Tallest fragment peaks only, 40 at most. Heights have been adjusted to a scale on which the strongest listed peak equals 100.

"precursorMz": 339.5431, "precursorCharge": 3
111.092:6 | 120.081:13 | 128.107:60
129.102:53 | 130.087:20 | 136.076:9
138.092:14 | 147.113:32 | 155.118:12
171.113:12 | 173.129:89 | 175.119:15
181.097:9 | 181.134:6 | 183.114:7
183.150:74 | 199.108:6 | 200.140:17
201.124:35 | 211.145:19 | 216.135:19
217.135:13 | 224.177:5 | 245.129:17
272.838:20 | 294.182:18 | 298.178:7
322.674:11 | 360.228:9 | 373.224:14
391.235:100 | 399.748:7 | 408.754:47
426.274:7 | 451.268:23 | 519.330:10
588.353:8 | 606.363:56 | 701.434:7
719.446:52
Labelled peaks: y1 at 147.113, y2 at 294.182, y3 at 391.235, y4 at 519.330, y5 at 606.363, y6 at 719.446, y6^2 at 360.228, y7^2 at 408.754, y7^3 at 272.838, b2 at 201.124, b3 at 298.178, y1-H2O at 129.102, y1-NH3 at 130.087, y3-H2O at 373.224, y5-H2O at 588.353, y6-H2O at 701.434, y7-H2O^2 at 399.748, b2-H2O at 183.114, a2 at 173.129, int TP-CO at 171.113, int TP-H2O at 181.097, int PL-CO at 183.150, int TP at 199.108, int PL at 211.145, int SK at 216.135, int PF-CO at 217.135, int PF at 245.129, int PLSK at 426.274, imm(F) at 120.081
Peptide candidates:
* VTPLSKPFK | firm
Chemical formula: C49H81N11O12
Theoretical neutral mass: 1015.6066 Da
Precursor error: +0.8 ppm
Matched intensity: 81%
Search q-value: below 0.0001
Protein: Gelsolin-like domain-containing protein (A0A8R2HNI6)
Residues: 309-317
Residues whose order the peaks leave open: V1-T2

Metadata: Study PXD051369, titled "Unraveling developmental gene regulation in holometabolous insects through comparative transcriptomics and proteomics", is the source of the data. Derived from Bombyx mori. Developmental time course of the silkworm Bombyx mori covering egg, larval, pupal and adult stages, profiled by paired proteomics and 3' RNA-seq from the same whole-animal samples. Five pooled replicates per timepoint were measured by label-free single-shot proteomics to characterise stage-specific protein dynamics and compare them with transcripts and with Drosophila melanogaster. The sample: material: whole animal; time: pupa, day 3 post-pupation; stage: pupa. The peptides come from proteins digested with trypsin. Setup: Orbitrap Exploris 480, HCD.